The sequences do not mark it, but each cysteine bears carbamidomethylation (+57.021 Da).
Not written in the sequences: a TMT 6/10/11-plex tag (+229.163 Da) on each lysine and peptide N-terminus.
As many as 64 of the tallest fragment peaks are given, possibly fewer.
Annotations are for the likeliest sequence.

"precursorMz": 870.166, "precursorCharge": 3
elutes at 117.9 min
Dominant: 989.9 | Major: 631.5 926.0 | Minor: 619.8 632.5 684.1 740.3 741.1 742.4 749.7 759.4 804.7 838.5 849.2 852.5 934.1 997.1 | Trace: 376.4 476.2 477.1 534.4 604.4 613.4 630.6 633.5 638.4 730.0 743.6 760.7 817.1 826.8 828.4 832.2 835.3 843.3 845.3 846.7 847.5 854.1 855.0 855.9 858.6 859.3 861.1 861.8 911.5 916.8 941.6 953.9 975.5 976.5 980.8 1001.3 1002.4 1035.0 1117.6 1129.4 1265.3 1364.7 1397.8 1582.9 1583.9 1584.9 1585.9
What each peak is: 376.4 -> y1+ | 631.5 -> y4+ | 632.5 -> y4+ iso1 | 684.1 -> b8++ | 742.4 -> y5-NH3+ | 743.6 -> y5-NH3+ iso1 | 759.4 -> y5+ | 804.7 -> b10++ | 926.0 -> b12++ | 989.9 -> b13++
Candidates, best first:
#1 KYSDTIAELQELQPSAK | 0.99
Formula: C108[13C]12H197N24[15N]3O36; Calculated monoisotopic mass: 2607.4728 Da; Intensity explained: 58%; Backbone bonds with an ion: 5 of 16; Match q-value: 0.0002; Protein: Citron Rho-interacting kinase (CIT, O14578); Protein's organism: Homo sapiens; Order taken from the database: K1-E8, L9-Q10, E11-L12, P14-A16

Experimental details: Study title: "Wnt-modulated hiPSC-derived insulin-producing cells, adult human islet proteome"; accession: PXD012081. Material from Homo sapiens was analysed. Experimental condition: run type: fraction series; material: hiPSC-derived pancreatic endocrine cells and adult pancreatic islets (mixed in TMT pool); extract: basic pH reversed-phase peptide fraction. The proteins had been digested by trypsin. Recorded with CID fragmentation (instrument: Orbitrap Fusion). Low-resolution MS/MS; allow 0.5 m/z on fragment masses.